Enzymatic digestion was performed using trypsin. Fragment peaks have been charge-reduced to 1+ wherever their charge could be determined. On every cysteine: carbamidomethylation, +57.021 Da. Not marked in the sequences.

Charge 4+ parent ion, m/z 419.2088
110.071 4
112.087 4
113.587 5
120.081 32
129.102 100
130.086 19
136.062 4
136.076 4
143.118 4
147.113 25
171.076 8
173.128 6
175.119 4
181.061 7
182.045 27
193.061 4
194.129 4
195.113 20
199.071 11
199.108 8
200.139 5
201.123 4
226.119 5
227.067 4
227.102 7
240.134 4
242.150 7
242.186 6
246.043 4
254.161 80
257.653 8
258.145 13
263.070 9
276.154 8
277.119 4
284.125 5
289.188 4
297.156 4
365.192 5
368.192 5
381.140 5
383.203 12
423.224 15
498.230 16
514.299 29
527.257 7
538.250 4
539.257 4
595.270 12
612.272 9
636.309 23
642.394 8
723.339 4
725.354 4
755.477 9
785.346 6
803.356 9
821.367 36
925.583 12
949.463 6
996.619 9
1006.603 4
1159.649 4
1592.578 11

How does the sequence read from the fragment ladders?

The precursor m/z of 419.2088 at charge 4+ translates to a neutral mass of 1672.806 Da.

Starting from water plus a proton (19.018), the y series reads from the C-terminus:
y1 147.113: +128.095 = K
y2 276.154: +129.041 = E
y3 423.224: +147.070 = F
y4 538.250: +115.026 = D
y5 595.270: +57.020 = G
y7 821.367: +226.097 = tentatively E + P, order unknown
y8 949.463: +128.096 = K
Interval from the last y ion to the full peptide (MH+): 724.35 = a gap, not read here

The b ladder begins at 1.007 (a proton) and is read from the N-terminus:
b2 254.161: +253.154 = tentatively P + R, order unknown
b3 383.203: +129.042 = E
b4 498.230: +115.027 = D
b5 612.272: +114.042 = N
b6 725.354: +113.082 = L/I

Combined: <gap 253.154>EDNLK<gap 226.097>GDFEK. These steps give only the mass of each gap. Leu and Ile weigh the same, so both are written L.

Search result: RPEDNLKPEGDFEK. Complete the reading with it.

253.154 Da is RP, whose residues add up to 253.154.
226.097 Da is PE, whose residues add up to 226.095.
Peptide mass: 1672.806 Da (calculated).

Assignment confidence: 99%
Assignments: R-NH3 immonium = 112.087, F immonium = 120.081, y1-H2O = 129.102, y1-NH3 = 130.086, y1 = 147.113, internal PE-CO = 199.108, internal PE = 227.102, internal LK = 242.186, b2 = 254.161, y2-H2O = 258.145, y2 = 276.154, internal FE = 277.119, internal PEG = 284.125, b3-H2O = 365.192, b3 = 383.203, y3 = 423.224, b4 = 498.230, y4 = 538.250, y5 = 595.270, b5 = 612.272, b6 = 725.354, y7-H2O = 803.356, y7 = 821.367, y8 = 949.463